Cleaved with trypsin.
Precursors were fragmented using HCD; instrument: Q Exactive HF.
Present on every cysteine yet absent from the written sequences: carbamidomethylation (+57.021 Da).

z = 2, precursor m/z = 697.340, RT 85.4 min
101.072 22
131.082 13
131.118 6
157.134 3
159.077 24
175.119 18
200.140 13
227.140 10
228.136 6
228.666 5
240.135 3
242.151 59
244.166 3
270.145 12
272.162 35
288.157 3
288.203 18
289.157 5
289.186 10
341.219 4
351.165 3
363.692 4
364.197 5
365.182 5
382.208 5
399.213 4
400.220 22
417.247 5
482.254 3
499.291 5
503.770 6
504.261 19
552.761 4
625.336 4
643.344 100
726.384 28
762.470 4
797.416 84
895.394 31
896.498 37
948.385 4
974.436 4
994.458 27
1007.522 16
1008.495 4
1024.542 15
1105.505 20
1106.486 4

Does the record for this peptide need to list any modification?
Yes. Present: phosphorylation on T7.

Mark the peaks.
y1 = 175.119, y2 = 288.203, y3 = 417.247, y5 = 643.344, y7 = 895.394, y8 = 994.458, b2 = 159.077, b3 = 272.162, b4 = 400.220, b5 = 499.291, b10 = 1106.486, y5-H2O = 625.336, y6-H3PO4 = 726.384, y6-H3PO4++ = 363.692, y7-H3PO4 = 797.416, y7-H3PO4++ = 399.213, y9-H3PO4 = 1024.542, y9-NH3 = 1105.505, y9-H2O++ = 552.761, b4-H2O = 382.208, b10-H3PO4 = 1008.495, a2 = 131.082, a3 = 244.166, QV-CO internal = 200.140, QV internal = 228.136, IQ internal = 242.151, IQV internal = 341.219, immonium Q = 101.072

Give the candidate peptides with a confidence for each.
SAIQVAT[Phospho]PEEIR, probability 99%

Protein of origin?
Transmembrane channel-like protein 1 (tmc-1, D3KZG3), residues 1041 to 1052.